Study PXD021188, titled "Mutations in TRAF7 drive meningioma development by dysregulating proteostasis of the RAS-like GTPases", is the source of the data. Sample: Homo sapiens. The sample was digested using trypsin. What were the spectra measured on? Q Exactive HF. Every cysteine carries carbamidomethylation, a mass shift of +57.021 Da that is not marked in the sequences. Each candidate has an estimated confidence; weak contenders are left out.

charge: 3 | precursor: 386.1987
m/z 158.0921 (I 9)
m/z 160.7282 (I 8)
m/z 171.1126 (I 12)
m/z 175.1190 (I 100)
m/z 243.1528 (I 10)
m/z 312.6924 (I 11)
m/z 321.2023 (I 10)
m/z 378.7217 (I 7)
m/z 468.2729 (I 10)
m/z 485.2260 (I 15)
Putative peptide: GLDDDRGPRR
Estimated probability: 0.99
Elemental formula: C45H77N19O17 | Monoisotopic mass: 1155.5745 Da | Precursor mass error: -0.2 ppm | Taxon: Homo sapiens | Residues whose order the peaks leave open: G1-L2, G7-R9
Peak assignments: [(175.1190, "y1"), (243.1528, "y4^2+"), (321.2023, "y5^2+"), (378.7217, "y6^2+"), (171.1126, "b2"), (158.0921, "y1-NH3"), (468.2729, "y4-NH3"), (312.6924, "y5-NH3^2+"), (485.2260, "y8-NH3^2+")]